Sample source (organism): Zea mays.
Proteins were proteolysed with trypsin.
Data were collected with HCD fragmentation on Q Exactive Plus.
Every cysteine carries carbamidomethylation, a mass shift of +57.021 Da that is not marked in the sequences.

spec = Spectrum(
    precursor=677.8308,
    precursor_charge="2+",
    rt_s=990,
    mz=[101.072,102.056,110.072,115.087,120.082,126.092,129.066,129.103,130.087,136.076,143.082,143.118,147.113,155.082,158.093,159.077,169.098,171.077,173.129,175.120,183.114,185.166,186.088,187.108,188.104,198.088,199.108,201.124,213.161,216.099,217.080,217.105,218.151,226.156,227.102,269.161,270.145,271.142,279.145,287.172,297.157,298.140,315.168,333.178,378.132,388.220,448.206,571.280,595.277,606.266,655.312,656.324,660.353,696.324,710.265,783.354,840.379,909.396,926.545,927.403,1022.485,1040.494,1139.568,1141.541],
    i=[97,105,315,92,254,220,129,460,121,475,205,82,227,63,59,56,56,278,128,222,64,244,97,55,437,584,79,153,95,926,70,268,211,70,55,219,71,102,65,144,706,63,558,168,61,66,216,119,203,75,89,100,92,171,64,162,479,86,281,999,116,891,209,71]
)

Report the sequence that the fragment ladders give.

A precursor at m/z 677.8308 with charge 2+ means a neutral mass of 1353.647 Da.

y ions: C-terminus first, starting mass water plus a proton (19.018):
y1 147.113: +128.095 = K
y2 218.151: +71.038 = A
y3 333.178: +115.027 = D
y4 448.206: +115.028 = D
y5 595.277: +147.071 = F
y6 696.324: +101.047 = T
y7 783.354: +87.030 = S
y8 840.379: +57.025 = G
y9 927.403: +87.024 = S
y10 1040.494: +113.091 = L/I
y11 1139.568: +99.074 = V
From the last y ion to the intact peptide (MH+): 215.09 = possibly N + T, or Q + S

From a start of one proton (1.007), the b ions read from the N-terminal end:
b2 216.099: +215.092 = possibly N + T, or Q + S
b3 315.168: +99.069 = V
b? 1022.485: +707.317 = a gap, left open
From the end of the b ladder to the whole peptide (MH+, less water): 314.16 = possibly K + W

Combined: [gap 215.092]VLSGSTFDDAK. These steps give only the mass of each gap. Mass does not tell L from I, so L stands for either.

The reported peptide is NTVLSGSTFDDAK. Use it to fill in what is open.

NT accounts for the 215.092 gap (calc. 215.091).
Whole peptide: calculated 1353.641 Da, measured 1353.647.

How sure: 0.99
Peak identities: 147.113 y1+, 218.151 y2+, 333.178 y3+, 448.206 y4+, 595.277 y5+, 696.324 y6+, 783.354 y7+, 840.379 y8+, 927.403 y9+, 1040.494 y10+, 1139.568 y11+, 216.099 b2+, 315.168 b3+, 1022.485 b10+, 129.103 y1-H2O+, 130.087 y1-NH3+, 201.124 y2-NH3+, 909.396 y9-H2O+, 198.088 b2-H2O+, 297.157 b3-H2O+, 298.140 b3-NH3+, 188.104 a2+, 287.172 a3+, 185.166 internal VL-CO, 213.161 internal VL, 378.132 internal FDD, 120.082 immonium F, 217.105 b2+ isotope